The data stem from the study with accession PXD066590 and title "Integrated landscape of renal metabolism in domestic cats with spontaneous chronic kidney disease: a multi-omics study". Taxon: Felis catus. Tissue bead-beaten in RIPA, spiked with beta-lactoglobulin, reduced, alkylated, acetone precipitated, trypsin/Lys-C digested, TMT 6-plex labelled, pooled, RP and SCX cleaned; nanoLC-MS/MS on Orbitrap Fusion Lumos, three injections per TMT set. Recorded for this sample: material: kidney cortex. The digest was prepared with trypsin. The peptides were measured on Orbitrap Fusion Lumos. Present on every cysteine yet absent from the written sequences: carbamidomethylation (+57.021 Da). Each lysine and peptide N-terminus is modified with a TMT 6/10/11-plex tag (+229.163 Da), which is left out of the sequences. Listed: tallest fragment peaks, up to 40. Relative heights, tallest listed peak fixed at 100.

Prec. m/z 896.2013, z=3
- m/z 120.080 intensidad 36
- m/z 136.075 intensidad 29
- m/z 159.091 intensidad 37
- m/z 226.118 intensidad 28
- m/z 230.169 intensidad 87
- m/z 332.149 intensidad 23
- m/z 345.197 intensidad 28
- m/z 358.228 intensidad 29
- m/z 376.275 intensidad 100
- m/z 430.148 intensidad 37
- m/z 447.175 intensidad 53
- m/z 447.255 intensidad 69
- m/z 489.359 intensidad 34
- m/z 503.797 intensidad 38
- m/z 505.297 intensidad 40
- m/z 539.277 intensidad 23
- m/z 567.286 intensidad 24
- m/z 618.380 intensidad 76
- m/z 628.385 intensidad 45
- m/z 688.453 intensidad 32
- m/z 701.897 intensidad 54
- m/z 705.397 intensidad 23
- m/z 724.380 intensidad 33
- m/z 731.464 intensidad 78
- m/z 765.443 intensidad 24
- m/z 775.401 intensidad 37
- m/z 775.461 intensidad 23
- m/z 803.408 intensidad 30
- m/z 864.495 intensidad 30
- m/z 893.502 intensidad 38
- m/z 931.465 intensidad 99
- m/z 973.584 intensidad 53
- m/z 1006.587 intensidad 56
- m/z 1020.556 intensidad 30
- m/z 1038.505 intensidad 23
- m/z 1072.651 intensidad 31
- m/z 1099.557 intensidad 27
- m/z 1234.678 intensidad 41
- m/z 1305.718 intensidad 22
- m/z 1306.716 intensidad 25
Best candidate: N[Deamidated]GHIIQLPVAEIVVGDIAQIK
Confidence: almost certain
Formula: C117[13C]8H210N28[15N]2O34
Theoretical neutral mass: 2685.5835 Da
Precursor mass error: -0.5 ppm
Bond coverage: 11 of 20
Source protein: Calcium-transporting ATPase (ATP2B4, A0ABI7YRU4)
Taxon: Felis catus
Precursor neutral mass: 2685.582 Da
Residues the ladder does not order: G2-H3, P8-E11, I12-V13, G15-I17, A18-Q19
Assigned peaks: 230.17 (whole tag) | 345.20 (b1) | 376.28 (y1) | 447.26 (b6(2+)) | 489.36 (y2) | 503.80 (b7(2+)) | 539.28 (b3) | 688.45 (y4) | 701.90 (b11(2+)) | 765.44 (b5) | 893.50 (b6) | 973.58 (y7) | 1006.59 (b7) | 1072.65 (y8)